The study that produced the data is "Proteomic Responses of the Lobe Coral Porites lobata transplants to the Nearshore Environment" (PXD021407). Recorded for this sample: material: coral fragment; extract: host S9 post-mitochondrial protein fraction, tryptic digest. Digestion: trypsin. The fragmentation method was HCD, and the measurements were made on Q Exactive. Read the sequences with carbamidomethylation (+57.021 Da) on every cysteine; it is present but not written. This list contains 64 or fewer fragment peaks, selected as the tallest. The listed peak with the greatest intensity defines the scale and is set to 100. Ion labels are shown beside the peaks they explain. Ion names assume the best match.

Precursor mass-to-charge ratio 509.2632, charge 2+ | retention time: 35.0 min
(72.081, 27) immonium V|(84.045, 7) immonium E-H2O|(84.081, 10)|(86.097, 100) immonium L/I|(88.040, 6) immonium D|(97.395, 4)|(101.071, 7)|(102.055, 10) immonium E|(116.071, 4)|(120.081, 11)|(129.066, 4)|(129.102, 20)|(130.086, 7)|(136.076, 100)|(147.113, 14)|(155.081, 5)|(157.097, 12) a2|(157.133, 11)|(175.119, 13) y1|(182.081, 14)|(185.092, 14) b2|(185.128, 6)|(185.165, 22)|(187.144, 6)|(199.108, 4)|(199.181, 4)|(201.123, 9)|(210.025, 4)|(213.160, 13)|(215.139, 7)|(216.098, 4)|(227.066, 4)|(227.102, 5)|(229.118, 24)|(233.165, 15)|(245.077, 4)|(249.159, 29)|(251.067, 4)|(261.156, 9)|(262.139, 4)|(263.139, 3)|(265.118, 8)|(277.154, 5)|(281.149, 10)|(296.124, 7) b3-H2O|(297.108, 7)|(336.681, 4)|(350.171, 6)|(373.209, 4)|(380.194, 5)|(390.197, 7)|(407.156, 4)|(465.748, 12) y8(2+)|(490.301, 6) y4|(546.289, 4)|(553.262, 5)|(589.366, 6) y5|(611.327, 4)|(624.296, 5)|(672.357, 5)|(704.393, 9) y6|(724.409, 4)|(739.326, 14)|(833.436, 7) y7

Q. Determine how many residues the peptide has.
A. 9 residues long.

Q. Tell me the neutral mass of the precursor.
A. 1016.512 Da, i.e. (m/z − 1.00728) × 2.

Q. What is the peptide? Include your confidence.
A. SPEDVTTLR (99%)

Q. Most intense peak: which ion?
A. m/z 86.097 represents immonium L/I, namely the immonium ion of leucine or isoleucine.

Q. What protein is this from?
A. Serine/threonine-protein phosphatase 2A 55 kDa regulatory subunit B (PLOB_00016928, A0ABN8R7S0), residues 181 to 189.

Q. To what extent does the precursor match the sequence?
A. Calc. m/z 509.2642, error -2.0 ppm.